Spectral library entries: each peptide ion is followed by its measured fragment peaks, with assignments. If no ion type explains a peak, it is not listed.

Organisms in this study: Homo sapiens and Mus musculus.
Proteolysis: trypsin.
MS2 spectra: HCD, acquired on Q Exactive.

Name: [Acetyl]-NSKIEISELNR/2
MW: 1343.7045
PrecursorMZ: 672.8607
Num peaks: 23
102.056 11 immonium E
129.066 7 a(1)
157.062 3 b(1)
175.120 26 y(1)
216.099 11 a(2)
216.134 12 int(SK)
226.083 46 b(2)-H2O
244.093 6 b(2)
354.178 15 b(3)-H2O
355.161 9 b(3)-NH3
372.188 11 b(3)
402.247 10 y(3)
467.264 13 b(4)-H2O
485.271 14 b(4)
531.288 7 y(4)
551.317 6 y(9)^2
614.314 4 b(5)
618.326 32 y(5)
663.858 37 p-H2O^2
731.406 34 y(6)
860.450 100 y(7)
973.533 85 y(8)
1101.628 16 y(9)
Probability correct: 0.85

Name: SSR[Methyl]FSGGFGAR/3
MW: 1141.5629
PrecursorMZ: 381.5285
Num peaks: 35
87.056 8 int(GG-CO)
101.071 3 int(GA-CO)
112.087 2 immonium R-NH3
115.050 3 int(GG)
120.081 100 immonium F
129.066 5 int(GA)
147.076 3 a(2)
152.092 2 y(3)^2
158.092 9 y(1)-NH3
175.119 23 y(1)
177.102 14 int(GF-CO)
205.096 2 int(GF)
225.626 8 y(4)^2
229.129 3 y(2)-NH3
246.155 2 y(2)
286.150 2 y(3)-NH3
303.177 63 y(3)
345.188 5 b(3)
375.852 2 p-NH3^3
450.245 14 y(4)
464.261 2 a(4)
475.229 2 b(4)-NH3
484.754 6 y(9)^2
492.259 3 b(4)
507.264 10 y(5)
519.264 2 y(10)-H2O^2
528.273 10 y(10)^2
551.292 6 a(5)
564.287 18 y(6)
579.286 3 b(5)
608.316 2 a(6)
636.309 2 b(6)
651.320 2 y(7)
665.332 8 a(7)
693.331 21 b(7)
Probability correct: 0.90